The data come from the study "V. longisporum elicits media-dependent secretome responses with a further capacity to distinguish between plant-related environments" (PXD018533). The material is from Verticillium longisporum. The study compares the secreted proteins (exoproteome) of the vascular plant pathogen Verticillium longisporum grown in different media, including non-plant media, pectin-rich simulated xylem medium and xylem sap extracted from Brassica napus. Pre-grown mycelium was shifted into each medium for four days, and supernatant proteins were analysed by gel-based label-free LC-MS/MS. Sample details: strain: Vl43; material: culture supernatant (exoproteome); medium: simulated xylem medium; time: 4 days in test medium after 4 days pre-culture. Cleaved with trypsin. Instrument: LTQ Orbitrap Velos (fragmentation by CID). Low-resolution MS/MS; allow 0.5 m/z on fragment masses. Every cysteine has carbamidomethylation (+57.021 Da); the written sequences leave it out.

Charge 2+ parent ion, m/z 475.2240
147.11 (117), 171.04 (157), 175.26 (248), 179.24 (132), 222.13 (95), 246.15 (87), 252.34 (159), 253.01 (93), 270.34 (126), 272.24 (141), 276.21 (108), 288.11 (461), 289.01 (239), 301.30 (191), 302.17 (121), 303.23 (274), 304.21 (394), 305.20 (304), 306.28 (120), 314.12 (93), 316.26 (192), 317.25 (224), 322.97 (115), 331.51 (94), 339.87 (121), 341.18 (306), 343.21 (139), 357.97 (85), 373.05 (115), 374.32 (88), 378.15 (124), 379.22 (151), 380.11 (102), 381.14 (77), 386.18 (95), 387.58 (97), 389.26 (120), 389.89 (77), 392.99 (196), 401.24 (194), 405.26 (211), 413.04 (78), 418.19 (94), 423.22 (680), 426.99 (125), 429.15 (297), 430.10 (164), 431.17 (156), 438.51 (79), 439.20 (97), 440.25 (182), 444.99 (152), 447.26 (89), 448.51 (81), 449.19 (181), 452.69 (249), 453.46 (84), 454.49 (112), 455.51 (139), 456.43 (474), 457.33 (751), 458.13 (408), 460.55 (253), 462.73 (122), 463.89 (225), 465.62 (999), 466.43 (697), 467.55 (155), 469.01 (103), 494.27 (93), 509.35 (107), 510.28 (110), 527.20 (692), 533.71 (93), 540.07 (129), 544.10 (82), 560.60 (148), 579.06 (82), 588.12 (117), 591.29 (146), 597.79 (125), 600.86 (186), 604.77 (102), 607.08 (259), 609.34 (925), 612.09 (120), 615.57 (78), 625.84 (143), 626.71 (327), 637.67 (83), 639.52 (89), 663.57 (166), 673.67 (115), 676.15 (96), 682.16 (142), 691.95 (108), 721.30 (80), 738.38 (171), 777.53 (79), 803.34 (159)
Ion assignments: 147.11 is y1 +K, 276.21 is y2 +E, 423.22 is y3 +F, 609.34 is y4 +W, 341.18 is b4, 527.20 is b5 +W, 803.34 is b7 +FE, 253.01 is b3-NH3
Proposed peptide: (pyro)-QASAWFEK, strong, 95%
Monoisotopic mass: 948.4341 Da
Error: -0.7 ppm
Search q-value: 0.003
Residues whose order the peaks leave open: Q1-A4